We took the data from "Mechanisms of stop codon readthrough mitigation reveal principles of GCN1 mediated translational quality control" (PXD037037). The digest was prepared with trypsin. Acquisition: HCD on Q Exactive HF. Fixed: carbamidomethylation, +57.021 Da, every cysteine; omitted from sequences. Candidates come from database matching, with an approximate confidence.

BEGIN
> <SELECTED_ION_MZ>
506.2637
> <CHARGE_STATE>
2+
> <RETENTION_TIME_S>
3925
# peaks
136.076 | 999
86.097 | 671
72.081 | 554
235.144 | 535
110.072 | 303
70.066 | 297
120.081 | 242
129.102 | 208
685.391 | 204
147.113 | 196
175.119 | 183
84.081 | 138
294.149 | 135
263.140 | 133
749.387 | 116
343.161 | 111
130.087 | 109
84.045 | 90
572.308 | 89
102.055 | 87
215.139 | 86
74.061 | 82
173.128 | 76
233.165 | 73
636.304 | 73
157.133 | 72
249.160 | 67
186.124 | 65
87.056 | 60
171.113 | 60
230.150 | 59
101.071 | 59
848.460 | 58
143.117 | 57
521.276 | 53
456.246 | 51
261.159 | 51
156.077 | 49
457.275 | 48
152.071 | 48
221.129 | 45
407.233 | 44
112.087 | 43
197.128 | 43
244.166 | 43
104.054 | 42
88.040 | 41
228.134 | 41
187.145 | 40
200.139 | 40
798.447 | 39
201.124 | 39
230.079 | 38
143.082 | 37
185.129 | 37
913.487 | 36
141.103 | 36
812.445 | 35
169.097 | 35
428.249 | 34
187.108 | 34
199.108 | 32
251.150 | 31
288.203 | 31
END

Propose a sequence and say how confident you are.
VYLDNLM[+15.9949]K, 0.99

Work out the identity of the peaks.
72.081,immonium V
84.081,immonium K-17
86.097,immonium L/I
87.056,immonium N
88.040,immonium D
104.054,immonium M
129.102,y1-18
130.087,y1-17
136.076,immonium Y
147.113,y1
200.139,int. NL-28
228.134,int. NL
230.079,int. DN
230.150,y2-64
235.144,a2
263.140,b2
294.149,y2
343.161,int. LDN
407.233,y3
456.246,int. LDNL
457.275,y4-64
521.276,y4
572.308,y5-64
636.304,y5
685.391,y6-64
749.387,y6

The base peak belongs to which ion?
The ion immonium Y gives the peak at m/z 136.076; it corresponds to the immonium ion of tyrosine.

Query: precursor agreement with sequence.
Theory gives m/z 506.2626; the error is then +2.2 ppm.

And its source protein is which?
Calpain clp-4 (clp-4, Q8IAA9, Caenorhabditis elegans), residues 148 to 155.

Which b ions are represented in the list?
b2.